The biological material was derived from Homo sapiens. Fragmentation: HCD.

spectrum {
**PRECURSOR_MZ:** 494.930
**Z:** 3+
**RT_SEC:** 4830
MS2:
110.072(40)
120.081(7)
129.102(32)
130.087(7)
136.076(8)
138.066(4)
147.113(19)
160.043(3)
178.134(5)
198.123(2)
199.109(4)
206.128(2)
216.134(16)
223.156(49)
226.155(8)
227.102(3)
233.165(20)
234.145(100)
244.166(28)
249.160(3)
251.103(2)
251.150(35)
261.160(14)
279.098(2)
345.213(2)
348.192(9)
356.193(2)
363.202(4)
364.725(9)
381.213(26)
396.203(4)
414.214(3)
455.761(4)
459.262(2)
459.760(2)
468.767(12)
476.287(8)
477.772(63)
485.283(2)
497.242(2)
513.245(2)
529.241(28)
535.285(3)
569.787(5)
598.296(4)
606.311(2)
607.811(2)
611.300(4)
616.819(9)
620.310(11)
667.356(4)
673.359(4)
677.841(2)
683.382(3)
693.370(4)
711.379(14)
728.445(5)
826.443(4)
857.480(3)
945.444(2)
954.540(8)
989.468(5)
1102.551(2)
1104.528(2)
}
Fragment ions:
477.772 y8 2+
223.156 a2
110.072 imm. H
251.150 b2
129.102 y1-H2O
529.241 b4
244.166 y2
147.113 y1
711.379 int(PENRLT)
468.767 y8-H2O 2+
620.310 b10 2+
616.819 y10 2+
364.725 y6 2+
136.076 imm. Y
226.155 y2-H2O
954.540 y8
130.087 y1-NH3
569.787 b9 2+
728.445 y6
199.109 int(TP)
611.300 b10-H2O 2+
673.359 y11 2+
396.203 b3-H2O
535.285 y9 2+
414.214 b3
227.102 int(PE)
857.480 y7
485.283 int(NRLT)
607.811 y10-H2O 2+
251.103 int(YD-CO)
513.245 b8 2+
345.213 y3
279.098 int(YD)
Likeliest peptide: HIYDPENRLTPK [very high]
PTMs: none; Molecular formula: C66H103N19O20; Protein: Merlin (NF2, P35240); Organism: Homo sapiens; Measured neutral mass: 1481.768 Da; Order not fixed by the main ion series: N7-R8